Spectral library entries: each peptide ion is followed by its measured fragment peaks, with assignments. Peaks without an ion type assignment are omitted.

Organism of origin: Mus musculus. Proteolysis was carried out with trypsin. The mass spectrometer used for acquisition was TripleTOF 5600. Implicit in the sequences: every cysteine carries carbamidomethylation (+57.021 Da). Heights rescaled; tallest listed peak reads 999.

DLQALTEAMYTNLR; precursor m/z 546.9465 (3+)
> 102.054 117 <immonium E>
> 136.075 164 <immonium Y>
> 158.090 94 <y1-NH3>
> 175.120 211 <y1>
> 201.123 353 <a2>
> 215.139 115 <internal-LT>
> 357.178 217 <b3>
> 402.248 100 <y3>
> 415.217 76 <internal-ALTE>
> 486.263 87 <y4-NH3>
> 499.229 77 <y8(2+)>
> 503.286 451 <y4>
> 541.294 141 <b5>
> 648.357 117 <y5-H2O>
> 649.338 140 <y5-NH3>
> 666.349 999 <y5>
> 753.396 141 <y13-H2O(2+)>
> 824.428 76 <b8-H2O>
> 868.425 424 <y7>
> 997.466 47 <y8>
> 1081.490 47 <y9-NH3>
> 1098.512 100 <y9>
Est. probability: 0.99

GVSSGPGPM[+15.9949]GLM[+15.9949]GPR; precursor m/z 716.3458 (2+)
> 129.101 121 <a2>
> 226.113 121 <b3-H2O>
> 313.154 201 <b4-H2O>
> 329.192 362 <y3>
> 370.176 132 <b5-H2O>
> 890.417 531 <y8>
> 947.438 212 <y9>
> 980.495 322 <y10-CH4SO>
> 1044.490 999 <y10>
> 1101.524 495 <y11>
> 1188.543 443 <y12>
> 1275.569 322 <y13>
Est. probability: 0.99